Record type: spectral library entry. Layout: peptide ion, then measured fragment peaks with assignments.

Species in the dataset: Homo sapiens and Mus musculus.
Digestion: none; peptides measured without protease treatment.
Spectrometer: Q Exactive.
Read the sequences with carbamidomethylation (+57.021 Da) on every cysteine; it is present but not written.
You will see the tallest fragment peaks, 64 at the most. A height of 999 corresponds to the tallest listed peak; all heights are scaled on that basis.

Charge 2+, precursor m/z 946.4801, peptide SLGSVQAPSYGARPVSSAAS
101.071	12 = imm(Q),
173.128	46 = a2,
178.052	12,
200.102	12 = internal QA,
201.122	43 = b2,
226.117	29 = internal GSV-H2O,
228.133	35 = internal VQ,
240.133	10 = b3-H2O,
244.128	19 = internal GSV,
245.601	13,
258.144	26 = b3,
295.141	13,
299.172	14 = internal VQA,
315.166	21 = internal SVQ,
327.165	64 = b4-H2O,
345.175	41 = b4,
349.931	11,
372.190	14,
398.240	18,
408.221	30,
416.249	27 = a5,
426.235	96 = b5-H2O,
443.221	25 = y10-NH3++,
444.240	34 = b5,
479.901	11,
513.266	14 = internal PVSSAA,
532.313	14,
537.270	37,
554.292	26 = b6-H2O,
572.303	23 = b6,
572.790	13,
590.302	13,
607.325	21,
608.307	26,
619.301	13,
625.331	68 = b7-H2O,
643.339	75 = b7,
667.975	14,
717.350	12,
774.398	16 = y8,
822.906	17 = b17++,
845.441	14 = y9,
899.419	14,
902.464	47 = y10,
1065.513	18 = y11,
1116.567	19,
1144.573	30,
1153.540	19,
1249.613	999 = y13,
1274.657	33 = b13,
1320.650	351 = y14,
1431.672	29 = y15-NH3,
1432.649	19,
1448.705	214 = y15,
1548.771	22,
1891.914	81
Estimated confidence: secure, 99%

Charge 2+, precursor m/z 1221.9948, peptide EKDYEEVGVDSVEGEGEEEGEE
102.054	155 = a1,
129.102	136,
130.050	130 = y1-H2O,
138.055	131,
148.060	418 = y1,
163.060	215,
168.066	182,
178.053	172,
187.071	961 = internal EG,
204.087	579,
240.134	277 = b2-H2O,
241.082	350,
259.092	747 = y2-H2O,
298.103	451,
316.114	732 = y3-H2O,
334.123	146 = y3,
355.161	135 = b3-H2O,
408.143	136,
409.135	184,
427.147	336,
445.155	351 = y4-H2O,
463.167	323 = y4,
484.162	312,
502.179	273,
518.228	166 = b4-H2O,
537.182	177 = internal DYEE,
574.198	174 = y5-H2O,
592.208	283 = y5,
613.206	342,
631.221	502,
647.265	146 = b5-H2O,
665.274	195 = b5,
742.250	227,
760.263	288 = y7-H2O,
764.353	131,
776.308	389 = b6-H2O,
778.273	217 = y7,
794.318	311 = b6,
799.270	151,
817.286	288,
847.381	126,
875.378	651 = b7-H2O,
893.393	999 = b7,
928.325	144,
932.391	128 = b8-H2O,
946.334	281 = y9-H2O,
950.404	219 = b8,
964.337	839 = y9,
1031.459	215 = b9-H2O,
1049.480	582 = b9,
1050.469	166,
1093.376	674 = y10,
1164.498	474 = b10,
1251.529	141 = b11,
1332.579	246 = b12-H2O,
1350.595	328 = b12,
1394.514	125 = y13,
1479.652	359 = b13,
1480.632	224,
1532.578	147 = y15-H2O,
1550.581	473 = y15,
1665.684	439 = b15,
1850.735	171,
1980.826	221 = b18
Estimated confidence: secure, 99%

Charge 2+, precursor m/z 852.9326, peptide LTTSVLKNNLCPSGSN
129.102	41,
133.043	38 = imm(C(cam)),
133.061	128 = y1,
157.097	33 = internal PS-CO,
183.149	31,
185.092	81 = internal PS,
187.143	62 = a2,
197.128	37 = b2-H2O,
215.139	62 = b2,
220.093	52 = y2,
224.102	39 = internal PSG-H2O,
242.114	49 = internal PSG,
259.103	33 = y3-H2O,
270.144	39,
277.115	56 = y3,
298.176	79 = b3-H2O,
311.135	46,
329.145	141 = internal PSGS,
345.123	42 = internal CPS,
364.146	46 = y4,
367.196	28,
371.192	31,
385.209	59 = b4-H2O,
403.218	29 = b4,
443.188	110 = y5-H2O,
444.172	156 = y5-NH3,
448.256	30,
461.198	999 = y5,
466.264	65,
474.292	36 = a5,
484.277	131 = b5-H2O,
489.174	39,
502.286	68 = b5,
579.347	30,
583.355	30,
597.360	38 = b6-H2O,
600.312	28,
603.218	43 = y6-H2O,
604.206	37 = y6-NH3,
613.274	29,
621.230	256 = y6,
630.301	158,
709.334	35,
709.669	45,
710.004	47,
726.357	38,
743.379	133,
857.506	34 = b8,
929.470	29,
971.535	41,
1073.468	28 = y10-NH3,
1084.637	99 = b10,
1085.627	39,
1090.484	110 = y10,
1131.563	45,
1203.572	176 = y11,
1227.636	91 = b11-NH3,
1228.619	32,
1244.666	280 = b11,
1704.784	39,
2109.969	47,
2123.985	94,
2125.998	556,
2128.989	79
Estimated confidence: secure, 99%

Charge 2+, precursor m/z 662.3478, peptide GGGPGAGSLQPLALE
101.070	122 = imm(Q),
102.055	134 = imm(E),
110.071	311,
115.086	83,
120.080	451,
129.102	586,
130.049	165 = y1-H2O,
133.042	65,
136.075	203,
148.059	707 = y1,
157.133	179 = internal LA-CO,
159.091	108,
172.107	61,
178.052	169,
183.148	362 = internal PL-CO,
185.127	308 = internal LA,
187.070	74,
210.025	61,
211.143	196 = internal PL,
216.098	61 = internal AGS,
240.133	100,
243.133	66 = y2-H2O,
257.123	75,
261.143	934 = y2,
282.179	447 = internal PLA,
283.138	76 = internal GPGA,
326.144	65 = b5,
332.179	80 = y3,
367.269	72,
369.185	62 = a6,
379.171	69 = b6-H2O,
386.203	79 = internal GSLQ,
393.213	68,
395.263	178 = internal PLAL,
397.181	285 = b6,
465.247	63,
542.316	490 = y5,
611.314	147,
630.825	63,
636.310	136 = b9-H2O,
654.318	84 = b9,
667.378	60,
668.332	81,
671.336	74,
678.349	66,
683.568	61,
698.338	65,
707.345	96,
725.357	95,
746.355	69,
747.338	73,
764.363	468 = b10-H2O,
782.374	999 = b10,
804.393	78,
822.413	68,
879.426	431 = b11,
935.473	92,
952.511	61,
975.505	79,
992.509	327 = b12,
1045.531	252 = b13-H2O,
1046.522	104 = b13-NH3,
1063.545	598 = b13,
1572.848	212
Estimated confidence: secure, 99%